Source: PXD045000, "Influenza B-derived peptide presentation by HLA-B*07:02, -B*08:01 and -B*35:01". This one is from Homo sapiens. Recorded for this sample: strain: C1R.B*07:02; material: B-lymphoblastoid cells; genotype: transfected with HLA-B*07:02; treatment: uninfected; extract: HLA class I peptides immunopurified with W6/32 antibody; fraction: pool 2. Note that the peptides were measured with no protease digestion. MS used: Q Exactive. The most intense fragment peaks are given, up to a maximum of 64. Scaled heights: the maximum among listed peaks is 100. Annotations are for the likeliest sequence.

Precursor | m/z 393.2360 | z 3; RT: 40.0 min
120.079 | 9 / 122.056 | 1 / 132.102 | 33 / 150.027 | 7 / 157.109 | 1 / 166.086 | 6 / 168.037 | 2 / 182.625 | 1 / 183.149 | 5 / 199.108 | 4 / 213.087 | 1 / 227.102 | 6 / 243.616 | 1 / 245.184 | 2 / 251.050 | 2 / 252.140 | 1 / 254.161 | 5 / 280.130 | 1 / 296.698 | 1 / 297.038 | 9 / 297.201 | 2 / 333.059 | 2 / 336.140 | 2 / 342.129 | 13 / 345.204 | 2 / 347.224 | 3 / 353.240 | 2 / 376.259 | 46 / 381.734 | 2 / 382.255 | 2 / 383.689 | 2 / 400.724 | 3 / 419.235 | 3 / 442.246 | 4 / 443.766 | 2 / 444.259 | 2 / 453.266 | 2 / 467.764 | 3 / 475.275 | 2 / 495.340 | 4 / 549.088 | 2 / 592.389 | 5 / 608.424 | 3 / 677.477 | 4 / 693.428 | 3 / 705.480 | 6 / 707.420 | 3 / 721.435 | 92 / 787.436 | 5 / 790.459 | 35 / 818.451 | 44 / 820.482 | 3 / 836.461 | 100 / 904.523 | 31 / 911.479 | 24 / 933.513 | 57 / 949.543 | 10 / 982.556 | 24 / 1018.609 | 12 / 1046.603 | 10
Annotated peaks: 836.461 b7 | 721.435 b6 | 933.513 b8 | 818.451 b7-H2O | 132.102 y1 | 342.129 int PED | 1018.609 a9 | 1046.603 b9 | 227.102 int PE | 592.389 b5 | 254.161 b2 | 495.340 b4 | 199.108 int PE-CO | 382.255 b3 | 245.184 y2 | 213.087 int DP | 296.698 b5 2+ | 182.625 b3-H2O 2+
Call: RPKLPEDPLL
Posterior probability: 99%
PTMs: none; Elemental formula: C54H92N14O15; Calculated mass: 1176.6867 Da; Mass error: -0.4 ppm; Explained intensity: 58%; Cleavages seen: 8 of 9; From protein: Fatty acid synthase (FASN, P49327); Protein positions: 1206-1215; Protein's organism: Homo sapiens